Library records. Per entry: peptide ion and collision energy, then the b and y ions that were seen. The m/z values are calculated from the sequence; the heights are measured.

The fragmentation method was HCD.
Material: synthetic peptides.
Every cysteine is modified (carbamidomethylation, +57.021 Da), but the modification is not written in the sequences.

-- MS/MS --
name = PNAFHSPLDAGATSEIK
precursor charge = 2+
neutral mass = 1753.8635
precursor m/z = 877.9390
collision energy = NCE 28
147.113 : 13.00 <y1>
212.103 : 7.00 <b2>
260.197 : 23.00 <y2>
283.140 : 46.00 <b3>
430.208 : 28.00 <b4>
476.271 : 13.00 <y4>
567.267 : 64.99 <b5>
577.319 : 8.00 <y5>
654.299 : 77.00 <b6>
663.338 : 21.00 <y13(2+)>
705.378 : 6.00 <y7>
736.873 : 7.00 <y14(2+)>
748.344 : 30.00 <b15(2+)>
772.391 : 25.00 <y15(2+)>
776.415 : 52.00 <y8>
804.886 : 26.00 <b16(2+)>
829.413 : 16.00 <y16(2+)>
864.436 : 6.00 <b8>
891.442 : 14.00 <y9>
979.463 : 36.01 <b9>
1050.500 : 5.00 <b10>
1101.579 : 100.00 <y11>
1188.611 : 87.01 <y12>
1279.607 : 5.00 <b13>
1325.670 : 54.00 <y13>
1495.681 : 14.00 <b15>

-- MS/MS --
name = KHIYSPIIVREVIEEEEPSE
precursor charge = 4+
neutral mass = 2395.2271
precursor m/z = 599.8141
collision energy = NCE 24
148.060 : 71.00 <y1>
235.092 : 22.00 <y2>
266.161 : 3.00 <b2>
332.145 : 100.00 <y3>
363.700 : 12.00 <b6(2+)>
379.245 : 3.00 <b3>
420.242 : 15.00 <b7(2+)>
461.188 : 2.00 <y4>
476.784 : 3.00 <b8(2+)>
479.286 : 7.00 <b12(3+)>
526.319 : 4.00 <b9(2+)>
542.309 : 4.00 <b4>
559.994 : 9.00 <b14(3+)>
603.009 : 11.00 <b15(3+)>
604.369 : 3.00 <b10(2+)>
629.341 : 7.00 <b5>
646.023 : 7.00 <b16(3+)>
668.890 : 3.00 <b11(2+)>
689.037 : 5.00 <b17(3+)>
718.425 : 41.99 <b12(2+)>
774.967 : 58.98 <b13(2+)>
779.386 : 4.00 <y13(2+)>
839.477 : 54.98 <b7>
904.009 : 58.98 <b15(2+)>
968.531 : 68.99 <b16(2+)>
1033.052 : 46.00 <b17(2+)>

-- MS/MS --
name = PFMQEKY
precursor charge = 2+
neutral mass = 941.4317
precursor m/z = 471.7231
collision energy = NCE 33
182.081 : 100.00 <y1>
245.128 : 60.99 <b2>
310.176 : 38.99 <y2>
376.169 : 20.00 <b3>
439.219 : 18.01 <y3>
504.228 : 16.00 <b4>
567.277 : 13.00 <y4>
633.270 : 10.00 <b5>
698.318 : 35.01 <y5>
845.386 : 30.00 <y6>

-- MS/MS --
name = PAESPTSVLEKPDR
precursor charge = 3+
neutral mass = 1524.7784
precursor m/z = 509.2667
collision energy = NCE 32
169.097 : 43.99 <b2>
175.119 : 30.00 <y1>
258.150 : 7.00 <y4(2+)>
298.140 : 17.00 <b3>
379.214 : 14.00 <y6(2+)>
385.172 : 17.00 <b4>
387.199 : 58.98 <y3>
428.748 : 7.00 <y7(2+)>
472.264 : 12.00 <y8(2+)>
515.294 : 50.00 <y4>
522.788 : 11.00 <y9(2+)>
571.314 : 100.00 <y10(2+)>
583.272 : 11.00 <b6>
614.830 : 60.01 <y11(2+)>
644.336 : 71.00 <y5>
679.352 : 39.99 <y12(2+)>
714.870 : 47.00 <y13(2+)>
757.420 : 85.99 <y6>
769.373 : 8.00 <b8>
856.489 : 22.00 <y7>
943.521 : 34.01 <y8>
1044.568 : 18.01 <y9>
1141.621 : 18.01 <y10>
1228.653 : 6.00 <y11>

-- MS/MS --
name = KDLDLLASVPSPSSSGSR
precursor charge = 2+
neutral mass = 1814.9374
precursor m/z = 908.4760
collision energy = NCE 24
175.119 : 3.00 <y1>
244.129 : 3.00 <b2>
319.172 : 1.00 <y3>
357.213 : 4.00 <b3>
472.240 : 12.00 <b4>
570.319 : 3.00 <b11(2+)>
585.324 : 10.00 <b5>
677.321 : 7.00 <y7>
698.408 : 18.01 <b6>
764.353 : 3.00 <y8>
769.445 : 20.00 <b7>
856.477 : 11.00 <b8>
861.406 : 100.00 <y9>
955.546 : 40.99 <b9>
960.474 : 15.00 <y10>
1047.506 : 27.00 <y11>
1118.544 : 27.00 <y12>
1139.631 : 1.00 <b11>
1231.628 : 10.00 <y13>
1344.712 : 5.00 <y14>
1459.739 : 2.00 <y15>

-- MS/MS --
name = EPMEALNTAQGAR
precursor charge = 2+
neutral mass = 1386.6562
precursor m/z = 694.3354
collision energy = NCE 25
175.119 : 9.00 <y1>
227.103 : 4.00 <b2>
246.156 : 3.00 <y2>
303.178 : 26.00 <y3>
358.143 : 4.00 <b3>
431.236 : 18.99 <y4>
451.246 : 1.00 <y9(2+)>
487.186 : 5.00 <b4>
502.273 : 27.00 <y5>
515.767 : 4.00 <y10(2+)>
558.223 : 6.00 <b5>
581.288 : 10.00 <y11(2+)>
603.321 : 36.01 <y6>
629.814 : 15.00 <y12(2+)>
671.307 : 5.00 <b6>
717.364 : 100.00 <y7>
785.350 : 2.00 <b7>
830.448 : 77.00 <y8>
901.485 : 60.01 <y9>
1030.528 : 18.99 <y10>
1161.568 : 13.00 <y11>

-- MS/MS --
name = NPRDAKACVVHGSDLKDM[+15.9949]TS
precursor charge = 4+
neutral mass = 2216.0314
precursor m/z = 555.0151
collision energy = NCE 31
106.050 : 14.00 <y1>
207.098 : 10.00 <y2>
212.103 : 4.00 <b2>
242.119 : 1.00 <b4(2+)>
299.131 : 3.00 <y5(2+)>
341.685 : 4.00 <b6(2+)>
354.133 : 2.00 <y3>
368.204 : 10.00 <b3>
377.204 : 9.00 <b7(2+)>
416.880 : 15.00 <b11(3+)>
435.888 : 7.00 <b12(3+)>
457.219 : 6.00 <b8(2+)>
464.898 : 4.00 <b13(3+)>
483.231 : 74.02 <b4>
503.241 : 26.00 <b14(3+)>
506.753 : 18.01 <b9(2+)>
553.743 : 6.00 <y10(2+)>
554.268 : 16.00 <b5>
555.264 : 100.00 <y15(3+)>
556.287 : 36.01 <b10(2+)>
578.943 : 10.00 <y16(3+)>
597.255 : 6.00 <y5>
621.976 : 7.00 <b17(3+)>
624.817 : 13.00 <b11(2+)>
652.811 : 3.00 <y12(2+)>
670.988 : 3.00 <b18(3+)>
682.363 : 13.00 <b6>
701.670 : 3.00 <y19(3+)>
710.339 : 5.00 <y6>
732.827 : 5.00 <y13(2+)>
754.357 : 11.00 <b14(2+)>
768.345 : 8.00 <y14(2+)>
810.899 : 4.00 <b15(2+)>
825.366 : 5.00 <y7>
912.398 : 3.00 <y8>
969.419 : 7.00 <y9>

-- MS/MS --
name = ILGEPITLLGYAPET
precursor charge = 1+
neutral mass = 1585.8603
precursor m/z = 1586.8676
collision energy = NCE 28
227.175 : 2.00 <b2>
284.197 : 1.00 <b3>
346.161 : 20.00 <y3>
413.239 : 7.00 <b4>
417.198 : 7.00 <y4>
510.292 : 7.00 <b5>
623.376 : 11.00 <b6>
637.283 : 1.00 <y6>
724.424 : 43.99 <b7>
750.367 : 11.00 <y7>
837.508 : 70.02 <b8>
863.451 : 5.00 <y8>
950.592 : 48.00 <b9>
964.499 : 8.00 <y9>
1007.614 : 29.00 <b10>
1170.677 : 50.00 <b11>
1174.635 : 15.00 <y11>
1241.714 : 100.00 <b12>
1360.699 : 3.00 <y13>
1467.809 : 4.00 <b14>

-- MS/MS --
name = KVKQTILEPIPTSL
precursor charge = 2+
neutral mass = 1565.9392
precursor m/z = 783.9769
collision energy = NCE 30
132.102 : 1.00 <y1>
219.134 : 10.00 <y2>
228.171 : 2.00 <b2>
320.182 : 6.00 <y3>
356.266 : 2.00 <b3>
417.234 : 100.00 <y4>
470.795 : 2.00 <b8(2+)>
484.324 : 2.00 <b4>
519.321 : 9.00 <b9(2+)>
530.318 : 1.00 <y5>
575.863 : 5.00 <b10(2+)>
585.372 : 2.00 <b5>
624.390 : 2.00 <b11(2+)>
627.371 : 7.00 <y6>
674.914 : 2.00 <b12(2+)>
698.456 : 8.00 <b6>
718.430 : 1.00 <b13(2+)>
756.414 : 2.00 <y7>
811.540 : 9.00 <b7>
940.583 : 21.00 <b8>
1037.635 : 5.00 <b9>
1150.719 : 62.99 <b10>